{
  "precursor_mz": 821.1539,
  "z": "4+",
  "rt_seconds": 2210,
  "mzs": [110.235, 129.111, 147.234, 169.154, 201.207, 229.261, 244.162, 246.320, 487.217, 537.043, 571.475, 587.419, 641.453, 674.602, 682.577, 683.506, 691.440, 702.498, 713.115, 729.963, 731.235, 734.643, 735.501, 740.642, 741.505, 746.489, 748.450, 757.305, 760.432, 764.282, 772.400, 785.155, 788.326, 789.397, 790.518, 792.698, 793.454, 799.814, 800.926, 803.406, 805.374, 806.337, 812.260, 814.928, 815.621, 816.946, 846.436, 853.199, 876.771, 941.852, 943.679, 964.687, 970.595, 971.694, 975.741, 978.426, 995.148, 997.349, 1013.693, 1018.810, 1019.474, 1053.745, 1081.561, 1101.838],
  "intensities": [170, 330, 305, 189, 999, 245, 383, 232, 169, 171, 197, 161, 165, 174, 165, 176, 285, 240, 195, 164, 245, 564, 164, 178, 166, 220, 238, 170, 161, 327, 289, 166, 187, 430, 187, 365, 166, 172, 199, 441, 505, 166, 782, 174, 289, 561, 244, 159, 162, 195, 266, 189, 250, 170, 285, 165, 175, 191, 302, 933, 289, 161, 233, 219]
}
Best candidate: GAQLN(deam)GRDAGMPPLSPEKPALC(cam)AGC(cam)GGKISDR
Match confidence: long shot, 25%
Could also be: GAQLNGRDAGMPPLSPEKPALC(cam)AGC(cam)GGKISDR via the M+1 peak (long shot, 10%); HHSDGSVSLSGHLQPPPVTTEQHGARYAC(cam)R (long shot, 5%); GAQ(deam)LNGRDAGMPPLSPEKPALC(cam)AGC(cam)GGKISDR (long shot, 5%)
Observed mass: 3280.586 Da
What each peak is for the first candidate: imm R 129.111

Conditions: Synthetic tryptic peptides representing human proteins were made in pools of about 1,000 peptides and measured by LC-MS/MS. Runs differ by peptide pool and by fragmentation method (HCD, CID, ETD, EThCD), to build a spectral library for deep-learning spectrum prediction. Sample conditions: run type: standard; material: synthetic tryptic peptide pool. Precursors were fragmented using HCD; instrument: Orbitrap Fusion ETD. Sample: chemically synthesised peptides.